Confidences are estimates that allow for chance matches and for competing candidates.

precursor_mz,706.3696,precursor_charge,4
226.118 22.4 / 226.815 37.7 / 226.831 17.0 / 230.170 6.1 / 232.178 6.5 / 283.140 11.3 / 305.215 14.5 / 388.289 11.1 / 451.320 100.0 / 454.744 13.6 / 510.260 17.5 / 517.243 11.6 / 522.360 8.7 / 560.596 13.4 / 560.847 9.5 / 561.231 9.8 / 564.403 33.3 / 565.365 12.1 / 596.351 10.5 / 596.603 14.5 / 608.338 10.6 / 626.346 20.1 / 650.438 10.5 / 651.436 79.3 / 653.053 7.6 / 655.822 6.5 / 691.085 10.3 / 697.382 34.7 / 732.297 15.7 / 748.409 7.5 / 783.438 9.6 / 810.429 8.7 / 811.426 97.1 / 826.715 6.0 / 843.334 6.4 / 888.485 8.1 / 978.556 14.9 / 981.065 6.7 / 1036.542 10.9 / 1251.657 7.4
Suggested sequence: [TMTpro]-GYTANPQYQPANYDNGLSLK[TMTpro]
Estimated probability: 0.90
Modifications: a TMTpro tag on the N-terminus and a TMTpro tag on K20; Chemical formula: C114[13C]14H194N28[15N]4O39; Calculated mass: 2821.4532 Da; Precursor error: -1.4 ppm; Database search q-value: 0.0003; Protein: Heat-shock protein HSP33 homologue (Bd1255, Q6MNJ8); Precursor neutral mass: 2821.449 Da; Order not fixed by the main ion series: G1-T3, P6-Q7, Y8-Q9, P10-L17
What each peak is: 226.118 = internal-PQ; 283.140 = internal-ANP; 305.215 = cleaved tag; 451.320 = y1; 517.243 = internal-PQYQ; 561.231 = internal-PANYD; 564.403 = y2; 608.338 = b3-H2O; 626.346 = b3; 651.436 = y3; 697.382 = b4; 748.409 = y11^2+; 811.426 = b5; 1036.542 = b7

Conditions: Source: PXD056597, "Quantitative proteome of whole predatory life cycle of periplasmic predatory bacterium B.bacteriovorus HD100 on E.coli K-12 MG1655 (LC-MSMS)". This one is from Bdellovibrio bacteriovorus HD100. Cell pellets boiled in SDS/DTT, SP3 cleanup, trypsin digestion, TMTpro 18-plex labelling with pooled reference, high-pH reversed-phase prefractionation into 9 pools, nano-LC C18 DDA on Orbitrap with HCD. Recorded for this sample: strain: HD100 and K-12 MG1655; material: cell pellet; genotype: wild type; medium: Ca/HEPES buffer. Protein digestion was performed with trypsin. Recorded on Orbitrap Fusion Lumos.